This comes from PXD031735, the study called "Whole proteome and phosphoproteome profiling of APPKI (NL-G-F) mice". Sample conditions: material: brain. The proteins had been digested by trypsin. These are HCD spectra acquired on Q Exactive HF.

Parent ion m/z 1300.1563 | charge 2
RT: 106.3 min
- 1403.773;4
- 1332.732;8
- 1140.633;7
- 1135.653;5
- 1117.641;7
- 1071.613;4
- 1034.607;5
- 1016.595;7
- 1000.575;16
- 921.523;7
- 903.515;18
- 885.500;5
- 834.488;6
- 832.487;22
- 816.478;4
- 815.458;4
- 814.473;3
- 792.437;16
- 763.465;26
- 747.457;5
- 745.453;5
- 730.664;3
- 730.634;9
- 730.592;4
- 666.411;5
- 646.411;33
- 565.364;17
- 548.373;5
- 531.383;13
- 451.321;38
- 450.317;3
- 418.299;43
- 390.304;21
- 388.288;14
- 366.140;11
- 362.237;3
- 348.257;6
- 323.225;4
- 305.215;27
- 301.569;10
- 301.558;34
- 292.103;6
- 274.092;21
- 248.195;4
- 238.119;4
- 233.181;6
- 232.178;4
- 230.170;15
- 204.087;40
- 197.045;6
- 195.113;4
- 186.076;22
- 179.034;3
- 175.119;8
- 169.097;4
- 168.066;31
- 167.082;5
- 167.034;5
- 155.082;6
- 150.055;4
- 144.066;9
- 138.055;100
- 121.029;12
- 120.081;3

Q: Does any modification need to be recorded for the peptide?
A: Yes, the following: a TMTpro tag on the N-terminus, phosphorylation on S10, phosphorylation on S14 and a TMTpro tag on K18.

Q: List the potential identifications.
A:
- (tmtpro)-ILDTSSLTQS(ph)APAS(ph)PTNK(tmtpro) [95%]

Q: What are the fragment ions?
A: 305.215 whole tag, 390.304 a1, 418.299 b1, 451.321 y1, 531.383 b2, 565.364 y2, 646.411 b3, 666.411 y3, 745.453 y4-H2O, 747.457 b4, 763.465 y4, 816.478 b5-H2O, 832.487 y5-H3PO4, 834.488 b5, 903.515 b6-H2O, 921.523 b6, 1000.575 y7-H3PO4, 1016.595 b7-H2O, 1034.607 b7, 1071.613 y8-H3PO4, 1117.641 b8-H2O, 1135.653 b8, 1332.732 b10-H3PO4, 1403.773 b11-H3PO4

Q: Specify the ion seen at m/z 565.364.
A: The ion at m/z 565.364 is y2, corresponding to the last 2 residues (NK), charge 1+.

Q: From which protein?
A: Regulatory-associated protein of mTOR (Rptor, Q8K4Q0), residues 850 to 867.